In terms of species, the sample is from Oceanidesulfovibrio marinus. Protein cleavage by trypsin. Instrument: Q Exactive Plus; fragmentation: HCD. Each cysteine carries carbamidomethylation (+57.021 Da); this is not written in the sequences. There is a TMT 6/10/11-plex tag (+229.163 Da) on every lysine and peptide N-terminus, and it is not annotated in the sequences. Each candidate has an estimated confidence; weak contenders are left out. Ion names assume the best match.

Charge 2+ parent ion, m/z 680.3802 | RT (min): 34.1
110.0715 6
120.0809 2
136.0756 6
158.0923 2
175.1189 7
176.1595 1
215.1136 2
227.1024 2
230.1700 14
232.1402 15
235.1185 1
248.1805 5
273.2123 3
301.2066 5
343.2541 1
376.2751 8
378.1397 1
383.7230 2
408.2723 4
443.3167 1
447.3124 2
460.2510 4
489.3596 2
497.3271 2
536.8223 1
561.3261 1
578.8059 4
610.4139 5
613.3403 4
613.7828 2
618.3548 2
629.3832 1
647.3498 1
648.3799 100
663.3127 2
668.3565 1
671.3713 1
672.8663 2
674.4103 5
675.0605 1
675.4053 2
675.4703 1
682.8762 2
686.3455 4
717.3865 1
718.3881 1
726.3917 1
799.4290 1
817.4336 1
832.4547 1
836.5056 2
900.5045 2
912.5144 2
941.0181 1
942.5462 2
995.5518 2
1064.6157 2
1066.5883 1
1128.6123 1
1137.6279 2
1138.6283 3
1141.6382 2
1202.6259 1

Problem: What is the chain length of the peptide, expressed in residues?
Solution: Peptide length = 10 residues.

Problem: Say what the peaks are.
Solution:
* 175.1189 = y1
* 232.1402 = y2
* 460.2510 = y4
* 686.3455 = y6
* 799.4290 = y7
* 912.5144 = y8
* 301.2066 = b1
* 561.3261 = b3
* 674.4103 = b4
* 900.5045 = b6
* 1128.6123 = b8
* 158.0923 = y1-NH3
* 215.1136 = y2-NH3
* 995.5518 = y9-CH4SO
* 497.3271 = b3-CH4SO
* 610.4139 = b4-CH4SO
* 836.5056 = b6-CH4SO
* 1064.6157 = b8-CH4SO
* 273.2123 = a1
* 648.3799 = p-CH4SO++
* 671.3713 = p-H2O++
* 230.1700 = whole tag

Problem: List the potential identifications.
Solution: AM[Oxidation]LLPEVEGR 0.99